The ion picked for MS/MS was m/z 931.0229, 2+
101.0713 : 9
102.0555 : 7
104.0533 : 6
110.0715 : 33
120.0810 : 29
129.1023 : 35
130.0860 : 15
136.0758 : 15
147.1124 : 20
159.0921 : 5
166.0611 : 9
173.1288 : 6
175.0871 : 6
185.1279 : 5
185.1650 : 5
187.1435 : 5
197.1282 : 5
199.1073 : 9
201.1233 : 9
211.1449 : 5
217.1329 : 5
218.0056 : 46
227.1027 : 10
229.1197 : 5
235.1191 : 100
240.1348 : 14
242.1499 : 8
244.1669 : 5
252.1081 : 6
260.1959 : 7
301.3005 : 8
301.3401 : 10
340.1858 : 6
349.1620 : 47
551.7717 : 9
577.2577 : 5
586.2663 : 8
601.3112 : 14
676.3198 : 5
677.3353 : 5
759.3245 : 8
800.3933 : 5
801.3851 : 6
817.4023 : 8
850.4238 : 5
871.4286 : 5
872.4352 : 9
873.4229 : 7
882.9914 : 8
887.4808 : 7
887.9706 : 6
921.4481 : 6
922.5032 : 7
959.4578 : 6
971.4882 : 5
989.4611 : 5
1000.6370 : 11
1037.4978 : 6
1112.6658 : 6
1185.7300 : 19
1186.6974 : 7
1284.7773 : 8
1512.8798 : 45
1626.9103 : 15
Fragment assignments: 147.1124: y(1); 260.1959: y(2); 1000.6370: y(10); 1185.7300: y(12); 1284.7773: y(13); 1512.8798: y(15); 1626.9103: y(16); 235.1191: b(2); 349.1620: b(3); 577.2577: b(5); 676.3198: b(6); 989.4611: b(10); 551.7717: b(11)(2+); 601.3112: b(12)(2+); 129.1023: y(1)-H2O; 130.0860: y(1)-NH3; 922.5032: precursor-NH3(2+); 173.1288: internal-VT-CO; 185.1279: internal-AI; 201.1233: internal-VT; 242.1499: internal-GAI; 252.1081: internal-HN; 104.0533: imm. M; 110.0715: imm. H
Likeliest peptide: PHNPMVNAGAIVVTSLIK
Probability correct: 99%
Modifications: none | Precursor error: +1.1 ppm | Bond coverage: 10 of 17 | Organism: Mus musculus | Residues the ladder does not order: P1-H2, P4-M5, N7-A8, G9-A10, V13-L16

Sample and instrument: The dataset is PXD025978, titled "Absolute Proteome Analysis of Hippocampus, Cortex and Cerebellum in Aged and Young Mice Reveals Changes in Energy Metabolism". Species sampled: Mus musculus. Sample conditions: strain: C57BL/10J; extract: SDS lysate, MED FASP LysC and trypsin digest. Protease: trypsin. Instrument: Q Exactive HF, HCD.